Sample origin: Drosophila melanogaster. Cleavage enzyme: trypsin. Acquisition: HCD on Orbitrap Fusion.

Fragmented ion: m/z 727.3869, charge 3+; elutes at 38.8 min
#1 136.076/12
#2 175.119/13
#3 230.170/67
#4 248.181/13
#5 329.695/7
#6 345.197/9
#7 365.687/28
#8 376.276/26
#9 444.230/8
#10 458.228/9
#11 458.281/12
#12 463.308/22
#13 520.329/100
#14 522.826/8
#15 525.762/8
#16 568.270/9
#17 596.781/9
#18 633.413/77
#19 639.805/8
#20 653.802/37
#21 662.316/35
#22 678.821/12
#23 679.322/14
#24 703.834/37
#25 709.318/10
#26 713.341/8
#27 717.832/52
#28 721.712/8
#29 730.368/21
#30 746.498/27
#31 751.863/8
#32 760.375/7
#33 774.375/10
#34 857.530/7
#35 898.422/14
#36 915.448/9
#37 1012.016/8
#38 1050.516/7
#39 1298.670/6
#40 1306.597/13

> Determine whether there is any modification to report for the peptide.
Yes, it is modified: a TMT 6/10/11-plex tag on the N-terminus and a TMT 6/10/11-plex tag on K16.

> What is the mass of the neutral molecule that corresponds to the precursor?
2179.139 Da, which is the difference m/z − 1.00728 multiplied by 3.

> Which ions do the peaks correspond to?
520.329 -> y3, 633.413 -> y4, 230.170 -> tag ion, 717.832 -> b11^2, 653.802 -> b10^2, 365.687 -> b4^2, 746.498 -> y5, 376.276 -> y1, 463.308 -> y2, 730.368 -> b4, 898.422 -> b6-NH3, 1306.597 -> b10, 136.076 -> immonium Y, 774.375 -> b12^2, 709.318 -> b11-NH3^2, 596.781 -> b9^2, 915.448 -> b6, 345.197 -> b1, 568.270 -> b8^2, 458.228 -> b6^2, 721.712 -> precursor-NH3^3, 713.341 -> b4-NH3, 857.530 -> y6-NH3

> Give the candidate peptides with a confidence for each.
1) [TMT6plex]-DRNDGQYGGNQLLGSK[TMT6plex]	99%

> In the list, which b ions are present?
b1, b4, b6, b8, b9, b10, b11 and b12.

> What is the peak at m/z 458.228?
You are looking at b6^2 at m/z 458.228, which corresponds to the first 6 residues (DRNDGQ), charge 2+.

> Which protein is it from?
Eukaryotic translation initiation factor 4 gamma 2 (dNAT1, Q5KTT4), residues 930 to 945 (shared; other genes: 2).

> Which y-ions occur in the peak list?
y1, y2, y3, y4 and y5.